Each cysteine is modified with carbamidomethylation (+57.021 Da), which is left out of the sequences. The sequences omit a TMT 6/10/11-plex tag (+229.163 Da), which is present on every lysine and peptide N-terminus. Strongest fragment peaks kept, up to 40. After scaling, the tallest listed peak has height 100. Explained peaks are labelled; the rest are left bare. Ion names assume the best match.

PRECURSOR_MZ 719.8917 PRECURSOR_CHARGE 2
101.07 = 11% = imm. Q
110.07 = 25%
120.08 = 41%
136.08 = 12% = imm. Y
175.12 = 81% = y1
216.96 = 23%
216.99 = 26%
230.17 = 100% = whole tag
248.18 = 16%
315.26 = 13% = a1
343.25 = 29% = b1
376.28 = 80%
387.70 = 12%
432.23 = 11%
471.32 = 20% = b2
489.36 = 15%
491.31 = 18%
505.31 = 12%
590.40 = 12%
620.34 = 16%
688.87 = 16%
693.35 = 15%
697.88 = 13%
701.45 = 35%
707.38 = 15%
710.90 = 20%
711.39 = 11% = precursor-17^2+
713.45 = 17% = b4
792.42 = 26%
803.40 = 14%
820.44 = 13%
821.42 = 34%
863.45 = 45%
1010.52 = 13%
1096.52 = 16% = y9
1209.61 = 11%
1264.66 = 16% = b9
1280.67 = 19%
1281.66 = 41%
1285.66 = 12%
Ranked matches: {"LQLEYTATDR": "50%"}
Precursor neutral mass: 1437.769 Da

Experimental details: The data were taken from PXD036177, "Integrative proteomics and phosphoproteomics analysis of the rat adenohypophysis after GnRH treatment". Species sampled: Rattus norvegicus. Sample conditions: material: adenohypophysis; multiplexed conditions: negative control and GnRH (gonadorelin) treated. Protease for the digest: trypsin. Precursors were fragmented using HCD; instrument: Q Exactive HF.